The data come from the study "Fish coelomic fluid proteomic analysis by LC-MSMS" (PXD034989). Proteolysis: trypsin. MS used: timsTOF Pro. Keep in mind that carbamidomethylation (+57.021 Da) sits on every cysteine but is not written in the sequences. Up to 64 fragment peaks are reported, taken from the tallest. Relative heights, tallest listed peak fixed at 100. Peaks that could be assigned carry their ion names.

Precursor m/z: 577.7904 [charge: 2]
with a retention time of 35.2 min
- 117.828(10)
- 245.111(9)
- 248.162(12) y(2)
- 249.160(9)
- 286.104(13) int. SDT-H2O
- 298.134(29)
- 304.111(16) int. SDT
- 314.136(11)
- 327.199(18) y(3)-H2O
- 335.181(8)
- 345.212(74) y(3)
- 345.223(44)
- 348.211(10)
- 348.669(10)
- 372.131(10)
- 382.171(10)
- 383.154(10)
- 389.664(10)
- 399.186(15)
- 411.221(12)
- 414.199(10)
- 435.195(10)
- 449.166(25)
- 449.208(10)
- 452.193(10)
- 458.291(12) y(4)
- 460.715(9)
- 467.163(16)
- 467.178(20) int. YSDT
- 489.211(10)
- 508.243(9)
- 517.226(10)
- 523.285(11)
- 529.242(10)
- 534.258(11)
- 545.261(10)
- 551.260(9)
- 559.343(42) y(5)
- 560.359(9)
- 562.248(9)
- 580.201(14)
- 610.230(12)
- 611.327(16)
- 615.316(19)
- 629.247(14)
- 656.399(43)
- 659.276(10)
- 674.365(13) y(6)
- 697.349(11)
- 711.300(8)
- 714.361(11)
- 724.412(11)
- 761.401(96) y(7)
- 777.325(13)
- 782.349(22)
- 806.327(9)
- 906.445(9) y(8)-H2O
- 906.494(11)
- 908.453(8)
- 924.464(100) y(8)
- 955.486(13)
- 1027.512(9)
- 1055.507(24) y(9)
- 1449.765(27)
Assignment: VMYSDTLPTK
Reliability: 99%
Elemental formula: C51H83N11O17S
Monoisotopic mass: 1153.5689 Da
Error: -2.3 ppm
Explained intensity: 40%
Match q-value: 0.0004
Observed mass: 1153.566 Da
Order taken from the database: T9-K10